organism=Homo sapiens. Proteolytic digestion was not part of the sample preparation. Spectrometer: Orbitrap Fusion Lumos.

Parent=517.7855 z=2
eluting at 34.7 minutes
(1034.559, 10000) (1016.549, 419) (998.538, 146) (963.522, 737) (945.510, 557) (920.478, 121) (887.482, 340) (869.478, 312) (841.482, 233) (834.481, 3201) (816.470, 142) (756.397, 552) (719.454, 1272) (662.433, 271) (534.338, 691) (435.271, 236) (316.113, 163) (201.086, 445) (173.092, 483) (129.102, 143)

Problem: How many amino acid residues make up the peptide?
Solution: 9 residues.

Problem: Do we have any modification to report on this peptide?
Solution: No modification to report.

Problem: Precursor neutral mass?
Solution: Using (m/z − 1.00728) × 2, the mass is 1033.556 Da.

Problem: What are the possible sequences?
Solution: AEDGKVRIF 0.99

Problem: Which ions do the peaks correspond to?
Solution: 435.271 = y3, 534.338 = y4, 662.433 = y5, 719.454 = y6, 834.481 = y7, 963.522 = y8, 201.086 = b2, 316.113 = b3, 756.397 = b7, 869.478 = b8, 816.470 = y7-H2O, 945.510 = y8-H2O, 173.092 = a2, 841.482 = a8, 1034.559 = precursor

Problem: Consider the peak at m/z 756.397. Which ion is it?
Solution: The ion b7 gives the peak at m/z 756.397; it corresponds to the first 7 residues (AEDGKVR), charge 1+.